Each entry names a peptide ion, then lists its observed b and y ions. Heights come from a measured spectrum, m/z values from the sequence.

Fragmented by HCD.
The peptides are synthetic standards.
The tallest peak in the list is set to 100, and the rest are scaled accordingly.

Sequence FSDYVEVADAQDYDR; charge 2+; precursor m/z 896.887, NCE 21
175.119=6 y1
235.108=5 b2
290.146=6 y2
350.135=20 b3
453.209=8 y3
513.198=23 b4
568.236=16 y4
612.266=40 b5
640.791=2 y11++
696.295=21 y5
722.323=2 y12++
741.309=31 b6
767.332=23 y6
779.836=2 y13++
823.352=4 y14++
840.377=32 b7
882.359=60 y7
911.415=17 b8
953.396=100 y8
1026.442=8 b9
1052.464=45 y9
1097.479=6 b10
1181.507=80 y10
1225.537=3 b11
1280.575=25 y11
1340.564=1 b12
1443.639=4 y12
1503.627=1 b13
1558.666=2 y13
1618.654=1 b14

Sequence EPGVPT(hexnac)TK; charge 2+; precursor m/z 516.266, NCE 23
227.103=3 b2
248.160=2 y2
284.124=1 b3
325.174=3 y4++
383.193=10 b4
451.745=7 y7++
649.340=100 y4
805.430=9 y6

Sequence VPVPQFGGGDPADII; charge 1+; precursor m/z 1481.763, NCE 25
521.308=3 b5
528.303=6 y5
668.377=15 b6
725.398=7 b7
782.420=6 b8
814.394=4 y9
839.441=6 b9
954.468=100 b10
961.463=11 y10
1122.558=10 b12
1186.574=97 y12
1237.585=34 b13
1285.642=7 y13
1350.669=24 b14
1382.695=6 y14

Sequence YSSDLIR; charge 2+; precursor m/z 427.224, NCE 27
175.119=10 y1
251.103=18 b2
288.203=7 y2
401.287=22 y3
516.314=13 y4
603.346=99 y5
690.378=100 y6

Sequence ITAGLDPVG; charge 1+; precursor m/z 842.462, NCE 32
215.139=12 b2
272.160=100 y3
286.176=4 b3
343.198=40 b4
387.187=34 y4
456.282=7 b5
571.309=26 b6
767.430=8 b8